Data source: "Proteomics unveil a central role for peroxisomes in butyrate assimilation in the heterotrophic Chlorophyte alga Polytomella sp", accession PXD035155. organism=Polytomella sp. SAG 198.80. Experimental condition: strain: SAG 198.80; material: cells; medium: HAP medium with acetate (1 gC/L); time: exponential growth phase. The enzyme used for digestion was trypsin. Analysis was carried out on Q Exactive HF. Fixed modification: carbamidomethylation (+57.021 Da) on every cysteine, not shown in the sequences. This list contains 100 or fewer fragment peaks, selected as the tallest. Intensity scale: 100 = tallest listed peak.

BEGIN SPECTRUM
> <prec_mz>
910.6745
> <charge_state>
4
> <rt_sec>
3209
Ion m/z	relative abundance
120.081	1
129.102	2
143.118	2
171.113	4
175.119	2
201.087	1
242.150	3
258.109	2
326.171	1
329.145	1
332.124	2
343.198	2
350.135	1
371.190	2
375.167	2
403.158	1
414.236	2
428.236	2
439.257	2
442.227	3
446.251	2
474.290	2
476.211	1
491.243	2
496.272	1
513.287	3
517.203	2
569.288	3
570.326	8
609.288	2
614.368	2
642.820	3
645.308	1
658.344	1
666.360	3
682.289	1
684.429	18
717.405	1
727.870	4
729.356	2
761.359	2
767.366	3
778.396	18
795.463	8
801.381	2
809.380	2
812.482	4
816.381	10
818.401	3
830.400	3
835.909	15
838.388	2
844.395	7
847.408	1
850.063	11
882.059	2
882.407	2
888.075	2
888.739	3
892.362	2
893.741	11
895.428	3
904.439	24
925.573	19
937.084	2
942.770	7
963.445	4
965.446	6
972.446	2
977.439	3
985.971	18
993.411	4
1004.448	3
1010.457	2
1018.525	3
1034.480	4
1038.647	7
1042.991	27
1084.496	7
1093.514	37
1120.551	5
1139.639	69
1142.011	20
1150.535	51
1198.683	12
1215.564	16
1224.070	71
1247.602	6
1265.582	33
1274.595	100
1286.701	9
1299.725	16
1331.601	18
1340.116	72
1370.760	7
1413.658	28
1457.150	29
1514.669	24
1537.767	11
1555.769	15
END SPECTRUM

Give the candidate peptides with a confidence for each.
VAAEGLADSFMTFNTNYHDTGLFGVYGVTDRDR
P(correct): 0.99

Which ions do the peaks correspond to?
120.081 imm. F; 143.118 a(2); 171.113 b(2); 175.119 y(1); 201.087 int. AE; 242.150 b(3); 258.109 int. AEG; 329.145 int. AAEG; 332.124 int. DSF-18; 343.198 a(4); 350.135 int. DSF; 371.190 b(4); 428.236 y(3)-18; 446.251 y(3); 491.243 y(8)(2+); 517.203 int. YHDT; 569.288 y(10)(2+); 642.820 y(11)(2+); 727.870 y(13)(2+); 729.356 y(19)(3+); 767.366 y(20)(3+); 778.396 y(14)(2+); 801.381 y(7)-17; 816.381 y(21)(3+); 818.401 y(7); 835.909 y(15)(2+); 850.063 y(22)(3+); 893.741 y(23)(3+); 895.428 y(16)-18(2+); 904.439 y(16)(2+); 942.770 y(24)(3+); 985.971 y(17)(2+); 1034.480 y(18)-17(2+); 1042.991 y(18)(2+); 1084.496 y(19)-18(2+); 1093.514 y(19)(2+); 1120.551 y(10)-17; 1142.011 y(20)-17(2+); 1150.535 y(20)(2+); 1215.564 y(21)-17(2+); 1224.070 y(21)(2+); 1265.582 y(22)-18(2+); 1274.595 y(22)(2+); 1331.601 y(23)-17(2+); 1340.116 y(23)(2+); 1413.658 y(24)(2+); 1457.150 y(25)(2+); 1514.669 y(26)(2+); 1537.767 y(14)-18; 1555.769 y(14)

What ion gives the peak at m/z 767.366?
That's y(20)(3+) at m/z 767.366, in other words the last 20 residues (NTNYHDTGLFGVYGVTDRDR), charge 3+.